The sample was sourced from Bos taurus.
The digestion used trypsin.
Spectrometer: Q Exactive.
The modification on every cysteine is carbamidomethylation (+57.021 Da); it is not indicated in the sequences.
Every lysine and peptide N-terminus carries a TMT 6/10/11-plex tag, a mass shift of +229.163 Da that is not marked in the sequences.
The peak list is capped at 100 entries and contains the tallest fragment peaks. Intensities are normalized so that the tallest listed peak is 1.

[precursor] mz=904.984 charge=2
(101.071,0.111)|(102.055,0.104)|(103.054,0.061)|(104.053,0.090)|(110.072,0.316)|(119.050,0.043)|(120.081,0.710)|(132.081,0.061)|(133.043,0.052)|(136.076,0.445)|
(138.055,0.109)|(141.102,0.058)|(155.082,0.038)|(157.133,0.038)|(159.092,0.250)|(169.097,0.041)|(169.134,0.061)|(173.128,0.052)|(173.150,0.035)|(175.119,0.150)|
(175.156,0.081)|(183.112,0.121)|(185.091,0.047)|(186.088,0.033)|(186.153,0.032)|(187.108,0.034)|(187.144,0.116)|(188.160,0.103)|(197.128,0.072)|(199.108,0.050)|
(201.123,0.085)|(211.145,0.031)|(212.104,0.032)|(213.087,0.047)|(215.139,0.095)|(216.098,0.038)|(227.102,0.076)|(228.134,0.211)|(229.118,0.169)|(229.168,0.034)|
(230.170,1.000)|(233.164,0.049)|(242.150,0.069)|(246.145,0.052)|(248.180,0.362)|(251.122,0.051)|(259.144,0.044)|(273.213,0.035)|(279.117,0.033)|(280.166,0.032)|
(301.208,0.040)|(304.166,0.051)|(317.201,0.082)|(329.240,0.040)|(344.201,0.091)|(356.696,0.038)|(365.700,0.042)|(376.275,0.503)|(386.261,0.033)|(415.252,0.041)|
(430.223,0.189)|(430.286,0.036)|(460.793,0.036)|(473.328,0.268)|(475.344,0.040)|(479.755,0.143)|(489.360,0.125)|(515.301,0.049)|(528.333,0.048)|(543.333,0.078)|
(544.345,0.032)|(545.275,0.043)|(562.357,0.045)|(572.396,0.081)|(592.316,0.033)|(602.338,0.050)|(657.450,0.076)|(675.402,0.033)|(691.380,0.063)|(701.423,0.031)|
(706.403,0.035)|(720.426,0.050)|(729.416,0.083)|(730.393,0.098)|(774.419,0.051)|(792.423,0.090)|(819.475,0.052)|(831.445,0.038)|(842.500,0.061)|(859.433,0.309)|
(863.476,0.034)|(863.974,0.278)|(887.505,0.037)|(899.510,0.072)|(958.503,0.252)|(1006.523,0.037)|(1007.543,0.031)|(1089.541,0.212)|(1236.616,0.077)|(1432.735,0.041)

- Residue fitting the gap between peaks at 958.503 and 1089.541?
  The residue matching the gap of 131.038 is methionine (M), residue mass 131.040.

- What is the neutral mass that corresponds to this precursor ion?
  That works out to 1807.953 Da: (m/z − 1.00728) × 2.

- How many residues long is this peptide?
  Residues: 14.

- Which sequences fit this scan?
  * SPTSQEVMFLTIQV | 99%

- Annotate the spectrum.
  Imm-Q: 101.071
Imm-E: 102.055
Imm-M: 104.053
Imm-F: 120.081
y2-H2O: 228.134
y2-NH3: 229.118
tag ion: 230.170
y2: 246.145
b1: 317.201
a2: 386.261
b3: 515.301
b4: 602.338
y6: 720.426
b5: 730.393
a6: 831.445
b6: 859.433
b7: 958.503
b8: 1089.541
b9: 1236.616
b11-H2O: 1432.735

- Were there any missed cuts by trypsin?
  There are none.

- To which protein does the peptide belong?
  Alpha-2-macroglobulin (A2M, Q7SIH1), residues 94 to 107.